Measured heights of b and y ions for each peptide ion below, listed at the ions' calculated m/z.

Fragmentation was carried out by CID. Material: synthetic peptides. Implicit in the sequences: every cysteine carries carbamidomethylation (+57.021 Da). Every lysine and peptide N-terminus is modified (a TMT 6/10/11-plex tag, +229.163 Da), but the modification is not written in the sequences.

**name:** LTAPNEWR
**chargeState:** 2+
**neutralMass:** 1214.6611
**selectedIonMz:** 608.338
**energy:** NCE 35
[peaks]
175.119 | 3 <y1>
343.254 | 15 <b1>
361.198 | 94 <y2>
444.302 | 11 <b2>
490.241 | 5 <y3>
515.339 | 24 <b3>
701.337 | 12 <y5>
726.435 | 8 <b5>
772.374 | 8 <y6>
855.477 | 100 <b6>
873.421 | 24 <y7>
1041.557 | 9 <b7>

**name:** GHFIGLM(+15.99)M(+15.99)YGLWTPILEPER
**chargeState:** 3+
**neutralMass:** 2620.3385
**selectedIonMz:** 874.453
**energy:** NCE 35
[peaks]
371.216 | 3 <b5^2>
401.214 | 19 <y3>
424.251 | 4 <b2>
427.243 | 2 <y7^2>
427.758 | 3 <b6^2>
477.766 | 1 <y8^2>
501.276 | 9 <b7^2>
530.257 | 11 <y4>
571.319 | 6 <b3>
574.793 | 15 <b8^2>
643.341 | 13 <y5>
656.325 | 19 <b9^2>
684.403 | 41 <b4>
737.390 | 1 <y12^2>
741.424 | 73 <b5>
756.425 | 3 <y6>
810.908 | 2 <y13^2>
834.417 | 35 <b12^2>
853.478 | 100 <y7>
854.509 | 45 <b6>
884.941 | 17 <b13^2>
933.468 | 2 <b14^2>
954.525 | 41 <y8>
969.479 | 1 <y16^2>
990.010 | 11 <b15^2>
1001.544 | 6 <b7>
1026.021 | 2 <y17^2>
1046.552 | 13 <b16^2>
1111.073 | 35 <b17^2>
1140.605 | 35 <y9>
1148.579 | 2 <b8>
1224.121 | 3 <b19^2>
1253.689 | 4 <y10>
1310.710 | 11 <y11>
1311.643 | 9 <b9>
1368.664 | 1 <b10>
1473.774 | 2 <y12>
1481.748 | 3 <b11>
1667.828 | 1 <b12>
1768.875 | 1 <b13>

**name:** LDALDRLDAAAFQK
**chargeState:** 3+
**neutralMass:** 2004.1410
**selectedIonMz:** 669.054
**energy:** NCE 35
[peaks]
326.205 | 1 <y3^2>
343.254 | 4 <b1>
376.276 | 10 <y1>
457.269 | 9 <b6^2>
458.281 | 31 <b2>
504.334 | 12 <y2>
513.811 | 2 <b7^2>
529.318 | 4 <b3>
571.324 | 100 <b8^2>
606.843 | 9 <b9^2>
624.867 | 34 <y9^2>
642.402 | 18 <b4>
651.403 | 16 <y3>
677.880 | 8 <b11^2>
682.380 | 1 <y10^2>
722.440 | 13 <y4>
738.922 | 1 <y11^2>
751.414 | 8 <b12^2>
757.429 | 25 <b5>
774.441 | 51 <y12^2>
793.477 | 8 <y5>
815.444 | 10 <b13^2>
831.954 | 14 <y13^2>
864.514 | 49 <y6>
979.541 | 4 <y7>
1092.625 | 4 <y8>
1141.641 | 3 <b8>
1283.716 | 1 <b10>
1354.753 | 1 <b11>
1501.821 | 1 <b12>

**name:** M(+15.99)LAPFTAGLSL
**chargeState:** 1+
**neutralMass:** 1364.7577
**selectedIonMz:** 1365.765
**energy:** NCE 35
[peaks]
490.290 | 9 <b2>
561.327 | 50 <b3>
658.380 | 3 <b4>
805.445 | 62 <y8>
876.483 | 10 <y9>
906.496 | 24 <b6>
977.533 | 46 <b7>
989.567 | 4 <y10>
1034.554 | 27 <b8>
1147.638 | 100 <b9>
1234.670 | 55 <b10>

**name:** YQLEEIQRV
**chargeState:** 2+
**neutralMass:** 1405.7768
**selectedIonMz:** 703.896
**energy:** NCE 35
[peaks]
393.234 | 22 <b1>
515.330 | 61 <y4>
521.292 | 33 <b2>
634.376 | 22 <b3>
644.373 | 61 <y5>
645.356 | 94 <b8^2>
763.419 | 56 <b4>
773.415 | 17 <y6>
886.499 | 22 <y7>
892.461 | 100 <b5>
1005.545 | 33 <b6>
1014.558 | 28 <y8>
1133.604 | 17 <b7>

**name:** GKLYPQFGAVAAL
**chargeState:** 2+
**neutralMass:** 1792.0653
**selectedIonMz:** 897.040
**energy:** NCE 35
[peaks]
501.303 | 1 <y6>
573.358 | 9 <b6^2>
644.450 | 7 <b2>
646.892 | 4 <b7^2>
648.372 | 6 <y7>
675.403 | 22 <b8^2>
753.948 | 2 <y12^2>
757.534 | 6 <b3>
760.456 | 100 <b10^2>
776.430 | 18 <y8>
873.483 | 5 <y9>
920.597 | 17 <b4>
1036.546 | 1 <y10>
1145.708 | 2 <b6>
1292.777 | 1 <b7>

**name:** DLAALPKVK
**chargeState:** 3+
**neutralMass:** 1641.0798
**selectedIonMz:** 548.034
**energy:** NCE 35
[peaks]
188.642 | 1 <y1^2>
345.197 | 20 <b1>
376.276 | 16 <y1>
416.805 | 1 <y3^2>
458.281 | 11 <b2>
465.331 | 100 <y4^2>
475.344 | 11 <y2>
521.873 | 12 <y5^2>
529.318 | 17 <b3>
557.392 | 9 <y6^2>
584.379 | 13 <b7^2>
592.910 | 25 <y7^2>
600.355 | 31 <b4>
633.913 | 17 <b8^2>
649.452 | 20 <y8^2>
713.440 | 34 <b5>
832.602 | 2 <y3>
929.655 | 21 <y4>
1042.739 | 1 <y5>
1113.776 | 1 <y6>

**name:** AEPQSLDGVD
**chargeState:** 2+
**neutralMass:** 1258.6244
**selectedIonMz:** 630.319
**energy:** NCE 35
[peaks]
405.162 | 29 <y4>
430.250 | 29 <b2>
605.278 | 29 <y6>
655.361 | 29 <b4>
742.393 | 29 <b5>
830.389 | 29 <y8>
855.477 | 100 <b6>
970.504 | 43 <b7>
1027.526 | 86 <b8>

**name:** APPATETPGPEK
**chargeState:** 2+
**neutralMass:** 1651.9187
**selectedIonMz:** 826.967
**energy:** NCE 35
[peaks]
301.207 | 9 <b1>
376.276 | 4 <y1>
398.260 | 1 <b2>
566.350 | 2 <b4>
579.814 | 2 <y9^2>
602.371 | 4 <y3>
628.340 | 2 <y10^2>
659.393 | 4 <y4>
676.867 | 100 <y11^2>
756.445 | 29 <y5>
796.440 | 5 <b6>
857.493 | 8 <y6>
897.488 | 9 <b7>
986.536 | 2 <y7>
1087.583 | 4 <y8>
1158.620 | 1 <y9>
1255.673 | 3 <y10>
1277.657 | 3 <b11>
1352.726 | 19 <y11>

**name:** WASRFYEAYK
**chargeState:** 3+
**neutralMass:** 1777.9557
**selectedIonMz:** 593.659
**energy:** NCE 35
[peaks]
270.173 | 3 <y2^2>
365.714 | 34 <b4^2>
376.276 | 62 <y1>
416.250 | 22 <b1>
439.248 | 5 <b5^2>
451.745 | 2 <y5^2>
487.287 | 16 <b2>
520.779 | 11 <b6^2>
525.279 | 3 <y6^2>
539.339 | 78 <y2>
574.319 | 24 <b3>
585.301 | 51 <b7^2>
603.329 | 3 <y7^2>
610.376 | 100 <y3>
620.819 | 21 <b8^2>
646.845 | 8 <y8^2>
682.364 | 59 <y9^2>
702.351 | 20 <b9^2>
730.420 | 1 <b4>
739.419 | 37 <y4>
877.488 | 1 <b5>
902.482 | 15 <y5>
1040.552 | 2 <b6>
1049.551 | 17 <y6>
1169.594 | 4 <b7>
1205.652 | 2 <y7>
1240.631 | 3 <b8>
1403.695 | 2 <b9>

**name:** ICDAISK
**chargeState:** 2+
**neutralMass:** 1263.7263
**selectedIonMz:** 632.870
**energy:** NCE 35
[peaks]
343.254 | 17 <b1>
376.276 | 15 <y1>
463.308 | 33 <y2>
503.285 | 9 <b2>
576.392 | 14 <y3>
618.312 | 100 <b3>
647.429 | 92 <y4>
689.349 | 17 <b4>
762.456 | 13 <y5>
802.433 | 18 <b5>
889.465 | 7 <b6>
922.487 | 44 <y6>

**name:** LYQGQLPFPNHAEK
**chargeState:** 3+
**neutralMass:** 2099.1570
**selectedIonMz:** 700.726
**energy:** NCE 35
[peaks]
343.254 | 8 <b1>
357.211 | 29 <y4^2>
376.276 | 22 <y1>
414.232 | 5 <y5^2>
462.759 | 100 <y6^2>
505.318 | 47 <y2>
506.318 | 23 <b2>
536.293 | 6 <y7^2>
576.355 | 86 <y3>
584.819 | 88 <y8^2>
634.376 | 15 <b3>
641.361 | 17 <y9^2>
713.414 | 20 <y4>
733.901 | 4 <y11^2>
762.912 | 34 <b11^2>
797.931 | 2 <y12^2>
798.430 | 23 <b12^2>
819.456 | 52 <b5>
827.457 | 10 <y5>
862.952 | 7 <b13^2>
879.462 | 13 <y13^2>
924.510 | 49 <y6>
932.540 | 91 <b6>
1029.593 | 2 <b7>
1071.578 | 8 <y7>
1168.631 | 19 <y8>
1176.661 | 58 <b8>
1387.757 | 7 <b10>

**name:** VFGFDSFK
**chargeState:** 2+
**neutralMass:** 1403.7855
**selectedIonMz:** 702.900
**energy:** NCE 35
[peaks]
329.239 | 33 <b1>
376.276 | 15 <y1>
476.307 | 20 <b2>
523.344 | 8 <y2>
533.328 | 12 <b3>
538.784 | 5 <y7^2>
610.376 | 100 <y3>
680.397 | 15 <b4>
725.403 | 17 <y4>
795.424 | 93 <b5>
872.472 | 10 <y5>
882.456 | 8 <b6>
929.493 | 36 <y6>
1029.524 | 7 <b7>
1076.561 | 79 <y7>